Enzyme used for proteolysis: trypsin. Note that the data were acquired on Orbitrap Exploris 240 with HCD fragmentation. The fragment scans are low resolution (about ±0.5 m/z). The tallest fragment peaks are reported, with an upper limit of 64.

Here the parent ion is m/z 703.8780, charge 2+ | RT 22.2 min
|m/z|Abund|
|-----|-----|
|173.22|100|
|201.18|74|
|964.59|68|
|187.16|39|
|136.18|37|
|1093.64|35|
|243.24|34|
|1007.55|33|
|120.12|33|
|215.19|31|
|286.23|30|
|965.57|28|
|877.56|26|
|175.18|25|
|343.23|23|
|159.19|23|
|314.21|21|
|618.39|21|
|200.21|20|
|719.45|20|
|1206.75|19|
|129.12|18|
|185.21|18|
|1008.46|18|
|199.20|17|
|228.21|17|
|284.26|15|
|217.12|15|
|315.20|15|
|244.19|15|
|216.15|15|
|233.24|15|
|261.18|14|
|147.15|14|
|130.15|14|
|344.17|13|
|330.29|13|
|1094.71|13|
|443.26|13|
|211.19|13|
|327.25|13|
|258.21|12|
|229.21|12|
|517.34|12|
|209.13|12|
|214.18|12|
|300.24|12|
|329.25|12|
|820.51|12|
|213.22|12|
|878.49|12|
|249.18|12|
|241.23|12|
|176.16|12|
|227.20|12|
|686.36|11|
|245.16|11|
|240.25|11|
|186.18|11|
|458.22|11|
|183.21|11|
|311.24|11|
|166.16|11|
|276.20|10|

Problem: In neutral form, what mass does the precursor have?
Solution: Neutral mass = 2 × (m/z − 1.00728) = 1405.741 Da.

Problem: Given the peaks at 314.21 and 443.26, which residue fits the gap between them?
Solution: That is a gap of 129.05, so it matches glutamate (E) (residue mass 129.04).

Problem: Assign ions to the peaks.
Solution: 175.18 [y1], 276.20 [y2], 517.34 [y4], 618.39 [y5], 719.45 [y6], 820.51 [y7], 877.56 [y8], 964.59 [y9], 1093.64 [y10], 1206.75 [y11], 201.18 [b2], 314.21 [b3], 443.26 [b4], 258.21 [y2-H2O], 183.21 [b2-H2O], 173.22 [a2], 286.23 [a3], 878.49 [y8 M+1], 965.57 [y9 M+1], 1094.71 [y10 M+1]

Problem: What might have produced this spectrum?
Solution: SILESGTTTLQTR
Confidence in the match: 99%
Next best: none found

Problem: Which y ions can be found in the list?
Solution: y1, y2, y4, y5, y6, y7, y8, y9, y10 and y11.